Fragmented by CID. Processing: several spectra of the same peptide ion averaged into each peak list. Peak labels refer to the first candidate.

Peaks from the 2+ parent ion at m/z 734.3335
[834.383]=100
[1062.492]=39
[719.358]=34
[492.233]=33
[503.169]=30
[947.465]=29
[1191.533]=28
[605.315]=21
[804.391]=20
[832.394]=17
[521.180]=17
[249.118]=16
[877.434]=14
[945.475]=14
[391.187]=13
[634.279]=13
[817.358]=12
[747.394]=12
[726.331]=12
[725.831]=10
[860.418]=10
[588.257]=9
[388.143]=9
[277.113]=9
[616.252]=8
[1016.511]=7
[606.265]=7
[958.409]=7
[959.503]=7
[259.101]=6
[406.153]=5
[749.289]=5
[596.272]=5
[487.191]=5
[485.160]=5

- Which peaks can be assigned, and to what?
  391.187 → y3 +ESR
492.233 → y4 +T
605.315 → y5 +L
719.358 → y6 +N
834.383 → y7 +D
947.465 → y8 +I
1062.492 → y9 +D
1191.533 → y10 +E
596.272 → y10++
277.113 → b2 +EF
406.153 → b3 +E
521.180 → b4 +D
749.289 → b6 +ID
817.358 → y7-NH3
259.101 → b2-H2O
388.143 → b3-H2O
503.169 → b4-H2O
616.252 → b5-H2O
958.409 → b8-H2O
249.118 → a2

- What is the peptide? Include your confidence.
  1. EFEDIDNLTESR	99%

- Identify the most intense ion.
  The ion observed at m/z 834.383 is y7. It represents the last 7 residues (DNLTESR), charge 1+.

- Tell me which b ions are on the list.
  b2, b3, b4 and b6.

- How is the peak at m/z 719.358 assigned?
  m/z 719.358 = y6; the last 6 residues (NLTESR), charge 1+.

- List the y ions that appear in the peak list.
  y3, y4, y5, y6, y7, y8, y9 and y10.